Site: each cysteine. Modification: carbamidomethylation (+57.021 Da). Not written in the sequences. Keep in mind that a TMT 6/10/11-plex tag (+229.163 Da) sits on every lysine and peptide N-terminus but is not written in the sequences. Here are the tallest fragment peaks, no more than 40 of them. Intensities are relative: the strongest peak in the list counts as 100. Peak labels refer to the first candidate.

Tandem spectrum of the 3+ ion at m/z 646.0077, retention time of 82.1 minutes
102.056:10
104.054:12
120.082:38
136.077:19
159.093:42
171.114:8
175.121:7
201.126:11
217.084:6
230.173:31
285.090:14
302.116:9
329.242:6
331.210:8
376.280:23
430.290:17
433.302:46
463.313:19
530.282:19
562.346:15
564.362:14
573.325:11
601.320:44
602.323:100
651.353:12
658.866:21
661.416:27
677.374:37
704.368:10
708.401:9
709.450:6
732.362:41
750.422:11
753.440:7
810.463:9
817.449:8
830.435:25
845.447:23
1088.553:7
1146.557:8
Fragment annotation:
376.28 → y1+ +K
433.30 → y2+ +G
562.35 → y3+ +E
677.37 → y4+ +N(deam)
530.28 → b3+ +DGQ
601.32 → b4+ +A
732.36 → b5+ +M
845.45 → b6+ +L
1146.56 → b8+ +WD
573.33 → a4+
704.37 → a5+
817.45 → a6+
102.06 → Imm-E
104.05 → Imm-M
159.09 → Imm-W
230.17 → whole tag
Putative peptide: DGQAMLWDLN(deam)EGK 99%
Mods: deamidation on N10; Elemental formula: C79[13C]8H136N18[15N]2O27S; Calculated monoisotopic mass: 1934.9814 Da; Error: +10.3 ppm; Bond coverage: 9 of 12

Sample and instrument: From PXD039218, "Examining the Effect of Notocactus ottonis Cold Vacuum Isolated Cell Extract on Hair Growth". Sample details: organism: Mus musculus; material: skin; treatment: vehicle (propylene glycol, ethanol, water); time: 1 week; fraction: 4. The peptides result from digestion with trypsin. MS instrument: Q Exactive | fragmentation: HCD.